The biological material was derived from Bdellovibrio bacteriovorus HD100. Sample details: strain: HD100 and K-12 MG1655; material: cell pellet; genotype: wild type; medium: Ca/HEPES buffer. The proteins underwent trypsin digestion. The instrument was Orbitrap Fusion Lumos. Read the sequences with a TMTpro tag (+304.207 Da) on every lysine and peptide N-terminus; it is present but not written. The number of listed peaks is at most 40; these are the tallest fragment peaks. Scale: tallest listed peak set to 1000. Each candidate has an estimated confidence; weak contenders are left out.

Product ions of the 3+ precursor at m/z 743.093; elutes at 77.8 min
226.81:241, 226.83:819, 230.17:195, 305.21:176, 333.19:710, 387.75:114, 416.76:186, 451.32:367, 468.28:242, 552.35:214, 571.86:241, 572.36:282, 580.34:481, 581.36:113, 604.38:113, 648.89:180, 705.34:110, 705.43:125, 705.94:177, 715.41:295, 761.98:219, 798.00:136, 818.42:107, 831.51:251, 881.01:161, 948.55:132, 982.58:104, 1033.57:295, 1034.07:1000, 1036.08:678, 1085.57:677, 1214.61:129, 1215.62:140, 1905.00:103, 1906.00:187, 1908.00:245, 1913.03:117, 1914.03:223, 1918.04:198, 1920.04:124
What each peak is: [(333.19, "y3 +ASR"), (705.34, "y6 +AWD"), (818.42, "y7 +L"), (1085.57, "y10 +PGI"), (1214.61, "y11 +E"), (468.28, "b1 +Y"), (581.36, "b2 +L"), (571.86, "b4++ +KE"), (648.89, "b6++ +PG"), (705.43, "b7++ +I"), (761.98, "b8++ +L"), (305.21, "intact tag"), (572.36, "b4++ M+1"), (705.94, "b7++ M+1"), (1215.62, "y11 M+1")]
Proposed peptides:
- YLKEPGILAWDASR: 99%
Elemental formula: C91[13C]14H165N21[15N]4O27 | Protein: DUF1266 domain-containing protein (Bd3309, Q6MI61) | Position in protein: 163-176 | Organism: Bdellovibrio bacteriovorus